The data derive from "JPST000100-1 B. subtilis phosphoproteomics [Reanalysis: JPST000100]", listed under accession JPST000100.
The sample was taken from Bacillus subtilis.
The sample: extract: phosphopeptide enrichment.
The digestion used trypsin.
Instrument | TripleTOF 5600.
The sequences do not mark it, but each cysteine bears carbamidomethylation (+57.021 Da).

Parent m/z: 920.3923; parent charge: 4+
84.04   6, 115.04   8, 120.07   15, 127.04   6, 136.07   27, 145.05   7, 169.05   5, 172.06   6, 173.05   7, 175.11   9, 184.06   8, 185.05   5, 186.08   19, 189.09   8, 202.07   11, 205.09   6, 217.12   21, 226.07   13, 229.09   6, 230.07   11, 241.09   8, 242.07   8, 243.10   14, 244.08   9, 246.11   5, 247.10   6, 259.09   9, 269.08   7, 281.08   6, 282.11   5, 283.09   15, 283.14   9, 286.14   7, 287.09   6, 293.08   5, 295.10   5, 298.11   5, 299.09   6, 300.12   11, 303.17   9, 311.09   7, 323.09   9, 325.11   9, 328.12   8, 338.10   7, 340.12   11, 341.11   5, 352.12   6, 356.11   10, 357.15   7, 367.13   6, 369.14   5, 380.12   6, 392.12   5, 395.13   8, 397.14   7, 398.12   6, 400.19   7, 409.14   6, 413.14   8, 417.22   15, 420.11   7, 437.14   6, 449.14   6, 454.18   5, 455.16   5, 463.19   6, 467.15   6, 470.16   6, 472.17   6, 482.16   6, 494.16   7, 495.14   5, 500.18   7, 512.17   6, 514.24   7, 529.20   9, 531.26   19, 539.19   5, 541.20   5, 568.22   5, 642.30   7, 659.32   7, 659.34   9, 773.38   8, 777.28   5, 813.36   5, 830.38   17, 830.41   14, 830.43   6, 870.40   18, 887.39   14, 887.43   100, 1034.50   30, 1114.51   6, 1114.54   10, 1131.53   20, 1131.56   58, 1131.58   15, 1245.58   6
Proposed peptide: N[+0.9840]GGGSGSGGYNEGNSGGGQYFGGGQNDNPFGGNQNNQR - 40%
Fragment matches: [(887.43, "y8"), (1131.53, "y10"), (531.26, "y4"), (830.38, "y7"), (417.22, "y3"), (887.39, "y17²⁺"), (356.11, "b5-H2O"), (413.14, "b6-H2O"), (500.18, "b7-H2O"), (514.24, "y4-NH3"), (659.32, "y5"), (400.19, "y3-NH3"), (642.30, "y5-NH3"), (287.09, "b4"), (1245.58, "y11"), (1114.51, "y10-NH3"), (777.28, "b10-H2O"), (813.36, "y7-NH3")]